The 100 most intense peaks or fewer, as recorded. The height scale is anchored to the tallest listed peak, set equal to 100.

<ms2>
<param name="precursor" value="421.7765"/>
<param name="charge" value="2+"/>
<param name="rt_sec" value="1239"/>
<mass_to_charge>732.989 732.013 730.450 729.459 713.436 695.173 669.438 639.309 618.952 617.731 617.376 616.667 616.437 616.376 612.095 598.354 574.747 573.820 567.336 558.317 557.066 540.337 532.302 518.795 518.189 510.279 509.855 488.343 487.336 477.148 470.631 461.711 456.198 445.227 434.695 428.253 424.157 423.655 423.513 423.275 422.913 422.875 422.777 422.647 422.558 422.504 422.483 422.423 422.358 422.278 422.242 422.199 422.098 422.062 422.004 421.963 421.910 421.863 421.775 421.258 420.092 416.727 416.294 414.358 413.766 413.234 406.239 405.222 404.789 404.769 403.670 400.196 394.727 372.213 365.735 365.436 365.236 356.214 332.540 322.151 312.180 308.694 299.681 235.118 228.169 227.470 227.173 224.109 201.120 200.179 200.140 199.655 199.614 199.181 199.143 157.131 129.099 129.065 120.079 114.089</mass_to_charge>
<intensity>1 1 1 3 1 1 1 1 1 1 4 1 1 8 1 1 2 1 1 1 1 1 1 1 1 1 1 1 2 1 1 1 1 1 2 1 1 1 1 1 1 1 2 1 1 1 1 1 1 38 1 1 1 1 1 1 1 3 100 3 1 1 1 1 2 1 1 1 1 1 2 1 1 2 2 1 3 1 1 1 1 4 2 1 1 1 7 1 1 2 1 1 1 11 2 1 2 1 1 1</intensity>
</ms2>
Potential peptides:
1. LLEALRK	90%
Modifications: none
Molecular formula: C38H71N11O10
Share of listed intensity explained: 58%
Order taken from the database: R6-K7
Marked peaks: 199.181 a2, 227.173 b2, 299.681 y5-H2O++, 308.694 y5++, 356.214 b3, 365.236 y6++, 365.735 y6++ M+1, 416.294 y3, 421.775 parent++, 487.336 y4, 488.343 y4 M+1, 540.337 b5, 598.354 y5-H2O, 616.376 y5, 617.376 y5 M+1, 729.459 y6

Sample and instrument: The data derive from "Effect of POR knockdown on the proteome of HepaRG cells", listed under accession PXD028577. Taxon: Homo sapiens. Sample details: strain: HepaRG; material: differentiated HepaRG cells. The digest was prepared with trypsin. Spectra were acquired on 6550 iFunnel Q-TOF LC/MS.